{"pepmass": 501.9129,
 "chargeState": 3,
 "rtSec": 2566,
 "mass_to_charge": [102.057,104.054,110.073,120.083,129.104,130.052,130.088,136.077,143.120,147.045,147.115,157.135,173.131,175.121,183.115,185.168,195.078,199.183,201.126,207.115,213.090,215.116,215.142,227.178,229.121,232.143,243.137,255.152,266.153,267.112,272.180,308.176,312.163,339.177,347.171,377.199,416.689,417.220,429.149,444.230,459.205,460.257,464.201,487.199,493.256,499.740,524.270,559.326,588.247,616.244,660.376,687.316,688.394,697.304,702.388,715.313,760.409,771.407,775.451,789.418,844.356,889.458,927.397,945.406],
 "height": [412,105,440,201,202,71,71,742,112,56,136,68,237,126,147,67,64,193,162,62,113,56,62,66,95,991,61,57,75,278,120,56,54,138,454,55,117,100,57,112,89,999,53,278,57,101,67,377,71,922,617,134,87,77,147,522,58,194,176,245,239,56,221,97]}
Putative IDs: {"HEGYEVETVLDGR": 0.99}
Mass error: +11.1 ppm; Share of listed intensity explained: 73%; Bonds covered: 10 of 12; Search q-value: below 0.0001; Taxon: Leuconostoc gelidum; Observed mass: 1502.717 Da; Stretches of unproven order: H1-E2, G3-Y4
Labelled peaks:
102.057	imm E
110.073	imm H
136.077	imm Y
173.131	int. TV-CO
175.121	y1+
183.115	int. TV-H2O
201.126	int. TV
215.116	y2-NH3+
229.121	int. EV
232.143	y2+
267.112	b2+
347.171	y3+
459.205	a4+
460.257	y4+
464.201	b8-H2O++
487.199	b4+
559.326	y5+
588.247	a5+
616.244	b5+
660.376	y6+
687.316	a6+
697.304	b6-H2O+
715.313	b6+
771.407	y7-H2O+
789.418	y7+
844.356	b7+
927.397	b8-H2O+
945.406	b8+

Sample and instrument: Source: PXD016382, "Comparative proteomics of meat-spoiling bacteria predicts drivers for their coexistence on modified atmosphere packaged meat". Sample conditions: material: bacterial cells; medium: meat simulation medium; time: exponential growth phase. The protease used was trypsin. How were the spectra acquired? On Q Exactive HF-X, using HCD.